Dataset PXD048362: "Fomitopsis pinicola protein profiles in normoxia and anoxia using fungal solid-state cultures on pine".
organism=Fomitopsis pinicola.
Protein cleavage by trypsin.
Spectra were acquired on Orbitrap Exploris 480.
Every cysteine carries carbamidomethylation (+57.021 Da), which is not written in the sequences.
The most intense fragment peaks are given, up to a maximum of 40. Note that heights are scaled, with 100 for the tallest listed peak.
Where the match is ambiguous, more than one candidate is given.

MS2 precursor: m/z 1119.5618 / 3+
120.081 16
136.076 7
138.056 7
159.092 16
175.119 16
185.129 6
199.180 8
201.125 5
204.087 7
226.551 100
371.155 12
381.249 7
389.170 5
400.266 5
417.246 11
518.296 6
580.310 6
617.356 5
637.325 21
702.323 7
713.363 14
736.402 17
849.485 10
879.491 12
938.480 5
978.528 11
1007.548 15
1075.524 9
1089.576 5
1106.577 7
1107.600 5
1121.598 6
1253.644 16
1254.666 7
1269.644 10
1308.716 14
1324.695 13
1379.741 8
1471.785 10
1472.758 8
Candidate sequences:
1. IALTIVDTPGFGDNIDNEFAFQEIVGYLER (confidence 90%)
Modified residues: none | Calculated mass: 3355.6612 Da | Precursor mass error: +0.7 ppm | Explained intensity: 37% | Bond coverage: 11 of 29 | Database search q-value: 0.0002
Labelled peaks: 175.119 y1, 417.246 y3, 580.310 y4, 637.325 y5, 736.402 y6, 849.485 y7, 978.528 y8, 1106.577 y9, 1253.644 y10, 1324.695 y11, 185.129 b2, 381.249 b4-H2O, 371.155 internal-DTPG, 120.081 immonium F, 136.076 immonium Y